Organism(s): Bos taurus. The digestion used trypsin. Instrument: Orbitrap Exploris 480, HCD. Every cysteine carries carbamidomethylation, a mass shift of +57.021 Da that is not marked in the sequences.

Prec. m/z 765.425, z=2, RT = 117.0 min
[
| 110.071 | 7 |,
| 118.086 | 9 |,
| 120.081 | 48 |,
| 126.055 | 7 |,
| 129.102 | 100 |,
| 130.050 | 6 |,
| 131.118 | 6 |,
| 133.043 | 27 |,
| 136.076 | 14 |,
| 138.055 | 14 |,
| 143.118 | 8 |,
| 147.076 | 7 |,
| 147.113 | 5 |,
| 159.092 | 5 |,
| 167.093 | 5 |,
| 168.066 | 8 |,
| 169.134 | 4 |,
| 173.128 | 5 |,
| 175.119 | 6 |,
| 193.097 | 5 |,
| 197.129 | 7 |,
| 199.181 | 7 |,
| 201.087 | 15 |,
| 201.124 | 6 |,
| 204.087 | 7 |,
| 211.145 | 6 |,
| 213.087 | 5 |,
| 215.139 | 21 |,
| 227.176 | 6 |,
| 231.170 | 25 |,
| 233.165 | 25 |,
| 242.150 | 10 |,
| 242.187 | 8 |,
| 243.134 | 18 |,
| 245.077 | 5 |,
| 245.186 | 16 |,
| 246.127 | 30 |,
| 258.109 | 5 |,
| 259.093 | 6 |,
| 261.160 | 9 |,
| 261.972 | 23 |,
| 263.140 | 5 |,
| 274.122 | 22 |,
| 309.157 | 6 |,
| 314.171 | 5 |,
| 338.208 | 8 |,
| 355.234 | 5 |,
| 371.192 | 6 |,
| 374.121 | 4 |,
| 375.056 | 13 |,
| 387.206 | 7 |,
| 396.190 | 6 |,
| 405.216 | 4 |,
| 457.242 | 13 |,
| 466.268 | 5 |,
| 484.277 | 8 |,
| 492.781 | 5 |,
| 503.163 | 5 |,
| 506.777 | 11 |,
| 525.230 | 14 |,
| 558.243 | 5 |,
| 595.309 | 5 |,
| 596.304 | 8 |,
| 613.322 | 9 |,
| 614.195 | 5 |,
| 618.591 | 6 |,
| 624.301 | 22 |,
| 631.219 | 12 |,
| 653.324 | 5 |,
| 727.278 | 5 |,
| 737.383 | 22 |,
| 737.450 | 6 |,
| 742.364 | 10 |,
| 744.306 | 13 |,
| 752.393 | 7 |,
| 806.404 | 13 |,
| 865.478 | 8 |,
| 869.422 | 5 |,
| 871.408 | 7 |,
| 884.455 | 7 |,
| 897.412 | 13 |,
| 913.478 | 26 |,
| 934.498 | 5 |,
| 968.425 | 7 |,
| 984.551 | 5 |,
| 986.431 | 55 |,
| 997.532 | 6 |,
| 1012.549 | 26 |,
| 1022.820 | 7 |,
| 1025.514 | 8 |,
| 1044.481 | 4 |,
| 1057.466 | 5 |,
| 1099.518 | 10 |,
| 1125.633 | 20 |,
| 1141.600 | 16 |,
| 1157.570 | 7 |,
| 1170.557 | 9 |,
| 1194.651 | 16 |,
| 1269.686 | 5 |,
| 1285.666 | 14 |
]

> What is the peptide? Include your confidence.
FLKPPNSEVLCIL
Reliability: 0.99

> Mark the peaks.
120.08 imm. F, 133.04 imm. C(cam), 1012.55 b9, 913.48 b8, 233.17 a2, 624.30 internal PPNSEV, 1125.63 b10, 245.19 y2, 1141.60 y10, 1285.67 b11, 525.23 internal PPNSE, 457.24 b8++, 506.78 b9++, 261.16 b2, 387.21 y3-H2O, 227.18 y2-H2O, 396.19 internal PPNS, 309.16 internal PPN, 984.55 a9, 1269.69 y11, 405.22 y3

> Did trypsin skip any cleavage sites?
There are none.

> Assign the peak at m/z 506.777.
The signal at m/z 506.777 corresponds to b9++, namely the first 9 residues (FLKPPNSEV), charge 2+.